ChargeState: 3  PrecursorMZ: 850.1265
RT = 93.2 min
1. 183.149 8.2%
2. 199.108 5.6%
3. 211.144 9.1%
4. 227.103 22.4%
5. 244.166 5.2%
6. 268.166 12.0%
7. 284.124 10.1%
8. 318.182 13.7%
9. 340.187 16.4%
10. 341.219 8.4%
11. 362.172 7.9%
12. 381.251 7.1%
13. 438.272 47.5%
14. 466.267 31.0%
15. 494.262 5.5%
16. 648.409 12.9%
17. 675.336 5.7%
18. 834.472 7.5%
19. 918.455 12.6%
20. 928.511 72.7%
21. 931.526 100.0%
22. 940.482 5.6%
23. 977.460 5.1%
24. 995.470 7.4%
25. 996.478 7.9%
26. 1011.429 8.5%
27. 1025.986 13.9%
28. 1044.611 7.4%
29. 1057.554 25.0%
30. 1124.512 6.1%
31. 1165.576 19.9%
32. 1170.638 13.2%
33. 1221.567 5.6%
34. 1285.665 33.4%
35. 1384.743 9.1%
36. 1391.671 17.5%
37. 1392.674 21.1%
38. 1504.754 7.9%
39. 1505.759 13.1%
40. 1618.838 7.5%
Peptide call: GIPLPTGDTSPEPELLPGEPLPPPK, probability 0.90
Chemical formula: C117H186N26O37 | Share of listed intensity explained: 60% | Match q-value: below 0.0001 | Measured neutral mass: 2547.358 Da | Order not shown by the fragments: G1-P3, P5-E12, P13-E14, G18-E19, P20-L21, P24-K25
Ion assignments: 183.149 internal IP-CO | 199.108 internal PT | 211.144 internal IP | 227.103 internal PE | 244.166 y2 | 268.166 b3 | 284.124 internal PGE | 340.187 internal PEL | 341.219 y3 | 381.251 b4 | 438.272 y4 | 466.267 y9^2 | 494.262 internal PGEPL | 648.409 y6 | 834.472 y8 | 931.526 y9 | 1044.611 y10 | 1165.576 b12 | 1391.671 b14 | 1392.674 b14 isotope | 1504.754 b15 | 1505.759 b15 isotope

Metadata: Sample origin: Cricetulus griseus. Digestion enzyme: trypsin. The spectra come from Orbitrap Eclipse, and fragmentation was by HCD.